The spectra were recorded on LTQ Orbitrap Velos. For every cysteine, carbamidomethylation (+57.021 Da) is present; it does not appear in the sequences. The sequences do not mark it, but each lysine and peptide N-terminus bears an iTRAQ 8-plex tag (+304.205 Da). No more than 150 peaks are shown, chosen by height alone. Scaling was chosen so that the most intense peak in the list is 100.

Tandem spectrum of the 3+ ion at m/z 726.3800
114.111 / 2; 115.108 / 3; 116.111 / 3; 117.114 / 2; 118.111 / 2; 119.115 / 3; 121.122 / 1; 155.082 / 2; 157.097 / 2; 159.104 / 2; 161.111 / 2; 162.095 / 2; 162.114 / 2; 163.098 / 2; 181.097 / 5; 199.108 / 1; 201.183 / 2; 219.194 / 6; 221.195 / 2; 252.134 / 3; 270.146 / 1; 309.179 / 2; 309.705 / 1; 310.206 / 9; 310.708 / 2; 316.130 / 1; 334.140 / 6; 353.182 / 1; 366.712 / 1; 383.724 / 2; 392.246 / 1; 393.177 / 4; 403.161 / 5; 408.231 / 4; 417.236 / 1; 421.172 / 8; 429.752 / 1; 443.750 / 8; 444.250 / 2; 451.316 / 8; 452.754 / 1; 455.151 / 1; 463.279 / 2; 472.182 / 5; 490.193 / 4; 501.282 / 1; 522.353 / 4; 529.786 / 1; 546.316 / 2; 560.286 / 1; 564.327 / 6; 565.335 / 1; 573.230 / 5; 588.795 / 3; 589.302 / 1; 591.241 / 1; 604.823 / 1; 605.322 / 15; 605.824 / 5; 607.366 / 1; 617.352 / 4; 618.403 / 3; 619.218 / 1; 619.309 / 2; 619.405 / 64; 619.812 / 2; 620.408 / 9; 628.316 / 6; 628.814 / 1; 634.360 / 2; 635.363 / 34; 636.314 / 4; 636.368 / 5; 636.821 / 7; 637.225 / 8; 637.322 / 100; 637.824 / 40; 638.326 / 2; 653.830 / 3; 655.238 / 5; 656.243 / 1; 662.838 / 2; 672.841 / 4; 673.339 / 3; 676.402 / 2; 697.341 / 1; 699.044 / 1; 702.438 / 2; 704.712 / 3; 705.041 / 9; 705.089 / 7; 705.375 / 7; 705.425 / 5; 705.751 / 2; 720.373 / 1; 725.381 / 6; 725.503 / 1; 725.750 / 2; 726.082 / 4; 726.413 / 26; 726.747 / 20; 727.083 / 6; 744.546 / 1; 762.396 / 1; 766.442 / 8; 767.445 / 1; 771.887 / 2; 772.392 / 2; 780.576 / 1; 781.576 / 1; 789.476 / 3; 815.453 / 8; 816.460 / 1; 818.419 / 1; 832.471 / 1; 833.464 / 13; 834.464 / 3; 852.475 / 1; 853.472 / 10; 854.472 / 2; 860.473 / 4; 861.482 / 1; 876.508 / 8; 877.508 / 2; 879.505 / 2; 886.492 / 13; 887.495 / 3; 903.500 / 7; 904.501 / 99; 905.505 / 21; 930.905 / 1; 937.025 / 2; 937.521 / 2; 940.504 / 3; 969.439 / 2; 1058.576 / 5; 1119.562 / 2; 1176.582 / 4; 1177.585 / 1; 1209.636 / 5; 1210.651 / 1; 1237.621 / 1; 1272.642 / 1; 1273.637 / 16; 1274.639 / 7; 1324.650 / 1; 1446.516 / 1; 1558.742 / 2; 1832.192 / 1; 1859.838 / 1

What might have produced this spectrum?
SATAPTAP[+15.9949]GYSSM[+15.9949]PAK, probability 99%

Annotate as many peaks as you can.
114.111 → reporter ion
115.108 → reporter ion
116.111 → reporter ion
117.114 → reporter ion
118.111 → reporter ion
119.115 → reporter ion
121.122 → reporter ion
181.097 → int PT-H2O
199.108 → int PT
252.134 → int TAP-H2O
270.146 → int TAP
310.206 → y3²⁺
310.708 → y3²⁺+i
316.130 → int M[+15.9949]PA
334.140 → int P[+15.9949]GY
383.724 → y4²⁺
392.246 → b1
403.161 → int SM[+15.9949]PA
421.172 → int P[+15.9949]GYS
451.316 → y1
463.279 → b2
522.353 → y2
546.316 → b3-H2O
564.327 → b3
565.335 → b3+i
605.322 → y9-CH4SO²⁺
605.824 → y9-CH4SO²⁺+i
607.366 → a4
617.352 → b4-H2O
619.405 → y3
620.408 → y3+i
628.316 → y9-H2O²⁺
628.814 → y9-H2O²⁺+i
635.363 → b4
636.368 → b4+i
637.322 → y9²⁺
637.824 → y9²⁺+i
638.326 → y9²⁺+2i
655.238 → int P[+15.9949]GYSSM[+15.9949]
656.243 → int P[+15.9949]GYSSM[+15.9949]+i
672.841 → y10²⁺
673.339 → y10²⁺+i
702.438 → y4-CH4SO
705.041 → precursor-CH4SO³⁺
705.375 → precursor-CH4SO³⁺+i
720.373 → precursor-H2O³⁺
766.442 → y4
767.445 → y4+i
771.887 → y12²⁺
772.392 → y12²⁺+i
789.476 → y5-CH4SO
815.453 → b6-H2O
816.460 → b6-H2O+i
833.464 → b6
834.464 → b6+i
853.472 → y5
854.472 → y5+i
876.508 → a7
877.508 → a7+i
886.492 → b7-H2O
887.495 → b7-H2O+i
904.501 → b7
905.505 → b7+i
940.504 → y6
1209.636 → a10
1210.651 → a10+i
1237.621 → b10
1273.637 → y9
1274.639 → y9+i
1558.742 → b13